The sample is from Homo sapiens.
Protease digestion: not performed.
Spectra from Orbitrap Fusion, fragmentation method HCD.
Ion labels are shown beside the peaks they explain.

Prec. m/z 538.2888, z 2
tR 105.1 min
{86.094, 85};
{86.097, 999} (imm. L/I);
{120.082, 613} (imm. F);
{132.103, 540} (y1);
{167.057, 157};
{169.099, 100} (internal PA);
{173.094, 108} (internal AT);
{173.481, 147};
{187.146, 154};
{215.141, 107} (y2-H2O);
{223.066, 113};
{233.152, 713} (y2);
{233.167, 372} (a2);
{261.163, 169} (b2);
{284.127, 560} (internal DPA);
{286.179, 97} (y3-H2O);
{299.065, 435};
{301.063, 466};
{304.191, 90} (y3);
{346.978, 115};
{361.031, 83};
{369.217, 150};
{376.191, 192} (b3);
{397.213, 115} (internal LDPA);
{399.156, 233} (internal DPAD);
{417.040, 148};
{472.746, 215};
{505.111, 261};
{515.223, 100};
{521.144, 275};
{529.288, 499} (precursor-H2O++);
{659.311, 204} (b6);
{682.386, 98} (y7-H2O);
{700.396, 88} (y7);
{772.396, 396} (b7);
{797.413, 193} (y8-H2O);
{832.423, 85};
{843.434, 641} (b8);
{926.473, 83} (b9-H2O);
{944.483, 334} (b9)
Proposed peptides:
- FLDPADIATL [0.99]
Mods: none
Elemental formula: C50H78N10O16
Share of listed intensity explained: 72%
Protein match: FHF complex subunit HOOK-interacting protein 2B (FHIP2B, Q86V87)
Location: 307-316
Species: Homo sapiens